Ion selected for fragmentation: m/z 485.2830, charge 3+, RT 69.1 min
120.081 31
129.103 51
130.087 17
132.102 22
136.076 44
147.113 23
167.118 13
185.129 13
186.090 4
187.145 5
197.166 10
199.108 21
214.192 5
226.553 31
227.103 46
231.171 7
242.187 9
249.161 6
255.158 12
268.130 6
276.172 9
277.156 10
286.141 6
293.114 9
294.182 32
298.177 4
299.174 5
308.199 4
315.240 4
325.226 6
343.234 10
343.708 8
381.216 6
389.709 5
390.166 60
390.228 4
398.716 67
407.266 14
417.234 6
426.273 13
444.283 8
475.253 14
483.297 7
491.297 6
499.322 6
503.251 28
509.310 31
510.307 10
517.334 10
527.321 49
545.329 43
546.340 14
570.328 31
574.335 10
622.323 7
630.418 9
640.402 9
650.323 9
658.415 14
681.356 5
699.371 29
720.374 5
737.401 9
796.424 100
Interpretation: KLTTTLPEYLFK
Reliability: very high
PTMs: none; Error: +3.0 ppm; Matched intensity: 75%; Cleavages seen: 10 of 11; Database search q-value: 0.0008; From protein: PrcB C-terminal domain-containing protein (Ferpe_1565, H9UDN9); Neutral mass: 1452.827 Da; Order taken from the database: K1-L2
Annotation: 120.081 is immonium F, 129.103 is y(1)-H2O+, 130.087 is y(1)-NH3+, 136.076 is immonium Y, 147.113 is y(1)+, 199.108 is internal PE-CO, 214.192 is a(2)+, 227.103 is internal PE, 242.187 is b(2)+, 276.172 is y(2)-H2O+, 277.156 is y(2)-NH3+, 293.114 is internal EY, 294.182 is y(2)+, 315.240 is a(3)+, 325.226 is b(3)-H2O+, 343.234 is b(3)+, 389.709 is y(6)-H2O++, 390.166 is internal PEY, 398.716 is y(6)++, 407.266 is y(3)+, 417.234 is internal LTTT, 426.273 is b(4)-H2O+, 444.283 is b(4)+, 503.251 is internal LPEY, 517.334 is a(5)+, 527.321 is b(5)-H2O+, 545.329 is b(5)+, 570.328 is y(4)+, 630.418 is a(6)+, 640.402 is b(6)-H2O+, 650.323 is internal PEYLF, 658.415 is b(6)+, 681.356 is y(5)-H2O+, 699.371 is y(5)+, 796.424 is y(6)+

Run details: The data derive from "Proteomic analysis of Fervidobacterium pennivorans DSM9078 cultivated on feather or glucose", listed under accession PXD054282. The biological source of the sample is Fervidobacterium pennivorans DSM 9078. Experimental condition: strain: DSM 9078; genome: CP003260. Proteolysis: trypsin. The spectra were recorded on Orbitrap Exploris 480.